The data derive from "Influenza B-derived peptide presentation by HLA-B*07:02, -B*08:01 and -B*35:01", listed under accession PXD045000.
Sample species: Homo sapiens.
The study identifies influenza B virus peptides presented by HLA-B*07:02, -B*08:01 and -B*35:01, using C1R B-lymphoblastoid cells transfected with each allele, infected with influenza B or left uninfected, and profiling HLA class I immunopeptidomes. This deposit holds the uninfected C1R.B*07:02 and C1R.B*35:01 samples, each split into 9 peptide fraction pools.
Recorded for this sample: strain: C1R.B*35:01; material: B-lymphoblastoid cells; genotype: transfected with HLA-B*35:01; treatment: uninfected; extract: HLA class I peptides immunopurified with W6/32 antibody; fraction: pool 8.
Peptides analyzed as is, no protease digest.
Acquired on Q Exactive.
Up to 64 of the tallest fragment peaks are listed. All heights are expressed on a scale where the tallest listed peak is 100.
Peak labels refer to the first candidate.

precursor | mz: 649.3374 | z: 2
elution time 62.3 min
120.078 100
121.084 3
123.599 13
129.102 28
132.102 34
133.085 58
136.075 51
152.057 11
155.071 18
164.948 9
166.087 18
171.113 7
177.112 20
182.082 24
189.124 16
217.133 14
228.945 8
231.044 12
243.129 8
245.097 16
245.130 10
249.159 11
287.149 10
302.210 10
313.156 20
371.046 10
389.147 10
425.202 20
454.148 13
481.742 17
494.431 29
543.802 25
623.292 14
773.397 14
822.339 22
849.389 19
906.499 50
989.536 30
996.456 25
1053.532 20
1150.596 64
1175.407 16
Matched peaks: [(132.102, "y1 +L"), (189.124, "y2 +G"), (302.210, "y3 +I"), (906.499, "y8"), (1053.532, "y9 +M(ox)"), (1150.596, "y10 +P"), (245.130, "b2 +FP"), (996.456, "b8"), (171.113, "y2-H2O"), (217.133, "a2"), (136.075, "imm. Y")]
Sequence: FPM(ox)GDRLYIGL
Estimated confidence: confident
Modified residues: oxidation on M3; Formula: C60H92N14O16S; Calculated mass: 1296.6536 Da; Intensity explained: 32%; Bond coverage: 6 of 10; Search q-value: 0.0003; Taxon: Homo sapiens